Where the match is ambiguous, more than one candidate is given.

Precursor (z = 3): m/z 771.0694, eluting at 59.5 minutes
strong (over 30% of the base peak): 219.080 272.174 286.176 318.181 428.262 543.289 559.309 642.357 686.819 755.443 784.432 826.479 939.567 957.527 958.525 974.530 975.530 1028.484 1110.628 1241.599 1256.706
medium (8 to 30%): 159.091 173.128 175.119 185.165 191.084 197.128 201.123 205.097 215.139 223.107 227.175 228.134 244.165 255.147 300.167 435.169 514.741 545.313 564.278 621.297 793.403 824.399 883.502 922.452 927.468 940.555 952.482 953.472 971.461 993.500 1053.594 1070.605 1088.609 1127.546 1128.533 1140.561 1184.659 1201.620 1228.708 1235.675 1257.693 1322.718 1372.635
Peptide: HTQLQDTFGVNMLAIVDGVPR, probability 99%
Mods: none
Theoretical neutral mass: 2310.1791 Da
Precursor mass error: +3.2 ppm
Bond coverage: 13 of 20
Source protein: DNA gyrase subunit A (gyrA, Q0RUP1)
Protein positions: 331-351
Observed mass: 2310.186 Da
Stretches of unproven order: H1-T7, G18-V19
Identified fragments:
- y1, 175.119
- y2, 272.174
- y4, 428.262
- y5, 543.289
- y6, 642.357
- y7, 755.443
- y8, 826.479
- y9, 939.567
- y10, 1070.605
- y11, 1184.659
- b7, 824.399
- b8, 971.461
- b9, 1028.484
- b9 2+, 514.741
- b10, 1127.546
- b10 2+, 564.278
- b11, 1241.599
- b11 2+, 621.297
- b12, 1372.635
- b12 2+, 686.819
- y2-NH3, 255.147
- y10-NH3, 1053.594
- y13-H2O, 1322.718
- int VP, 197.128
- int FG, 205.097

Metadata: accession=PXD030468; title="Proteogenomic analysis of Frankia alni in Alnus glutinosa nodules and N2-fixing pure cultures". The specimen is from Frankia alni. Recorded for this sample: strain: ACN14a. Enzyme used for proteolysis: trypsin. For these measurements the instrument was Q Exactive HF.